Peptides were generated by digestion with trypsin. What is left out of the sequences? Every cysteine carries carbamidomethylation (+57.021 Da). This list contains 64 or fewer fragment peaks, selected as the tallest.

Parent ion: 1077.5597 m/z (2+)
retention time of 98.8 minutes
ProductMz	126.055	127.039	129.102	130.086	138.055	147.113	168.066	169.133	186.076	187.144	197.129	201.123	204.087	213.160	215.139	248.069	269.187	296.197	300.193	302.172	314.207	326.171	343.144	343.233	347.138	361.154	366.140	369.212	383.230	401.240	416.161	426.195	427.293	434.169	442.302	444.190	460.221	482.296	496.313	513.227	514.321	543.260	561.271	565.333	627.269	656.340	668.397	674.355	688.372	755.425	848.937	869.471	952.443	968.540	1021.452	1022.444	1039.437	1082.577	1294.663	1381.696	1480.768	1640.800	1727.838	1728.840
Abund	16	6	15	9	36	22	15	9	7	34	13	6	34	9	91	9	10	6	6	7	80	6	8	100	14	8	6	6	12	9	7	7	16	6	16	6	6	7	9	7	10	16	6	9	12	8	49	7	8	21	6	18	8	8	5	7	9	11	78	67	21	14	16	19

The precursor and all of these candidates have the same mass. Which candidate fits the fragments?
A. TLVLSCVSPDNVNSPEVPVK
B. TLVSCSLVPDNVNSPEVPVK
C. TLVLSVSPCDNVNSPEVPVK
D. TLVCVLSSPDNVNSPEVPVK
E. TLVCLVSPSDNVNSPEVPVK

A. Compare the matched b and y ions: 18 for A, 13 for B, 14 for C, 12 for D and 11 for E.

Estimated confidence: 0.99
Ions assigned:
ion	m/z
y3	343.23
b2	215.14
b3	314.21
y12	1294.66
y13	1381.70
y6	668.40
a2	187.14
y1	147.11
y14	1480.77
y7	755.43
y16 13C	1728.84
y8	869.47
b4	427.29
y4	442.30
y16	1727.84
y1-H2O	129.10
y15	1640.80
int SCV	347.14
b2-H2O	197.13
int PDNVNS	627.27
y10	1082.58
b5	514.32
b5-H2O	496.31
int SC	248.07
y1-NH3	130.09
int LV	213.16
b6-H2O	656.34
int LSC-H2O	343.14
y9	968.54
int LSC	361.15
b6	674.36
int PDNV	426.20
int PEV	326.17
int SCVS	434.17
int LS	201.12
int VLSC	460.22
int VLS	300.19
b3-H2O	296.20
int CVSP	444.19